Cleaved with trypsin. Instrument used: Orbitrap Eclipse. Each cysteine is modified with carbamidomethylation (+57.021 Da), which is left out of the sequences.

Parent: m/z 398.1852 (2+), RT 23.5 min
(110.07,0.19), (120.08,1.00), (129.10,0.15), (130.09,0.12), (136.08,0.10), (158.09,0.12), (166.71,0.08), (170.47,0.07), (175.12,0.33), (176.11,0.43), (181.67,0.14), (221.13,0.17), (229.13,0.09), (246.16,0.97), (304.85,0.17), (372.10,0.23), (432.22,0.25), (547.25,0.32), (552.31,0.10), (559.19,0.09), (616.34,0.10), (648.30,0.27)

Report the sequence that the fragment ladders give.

The precursor ion (m/z 398.1852, charge 2+) has a neutral mass of 794.356 Da.

From a start of water plus a proton (19.018), the y ions read from the C-terminal end:
y1 175.12: +156.10 = R
y2 246.16: +71.04 = A
y 432.22: +186.06 = a gap consistent with W, or A + D, or E + G
y 547.25: +115.03 = D
y 648.30: +101.05 = T
The gap from the last y ion to the whole peptide (MH+) is 147.06, which corresponds to F

That gives FTD(186.06 Da)AR; these steps do not settle the rest.

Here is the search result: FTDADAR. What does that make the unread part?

The gap of 186.06 is AD, calculated 186.064.
Peptide mass: 794.356 Da (calculated).

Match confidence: 99%
Interpreted peaks:
m/z 120.08: imm. F
m/z 158.09: y1-NH3
m/z 175.12: y1
m/z 221.13: a2
m/z 229.13: y2-NH3
m/z 246.16: y2
m/z 432.22: y4
m/z 547.25: y5
m/z 648.30: y6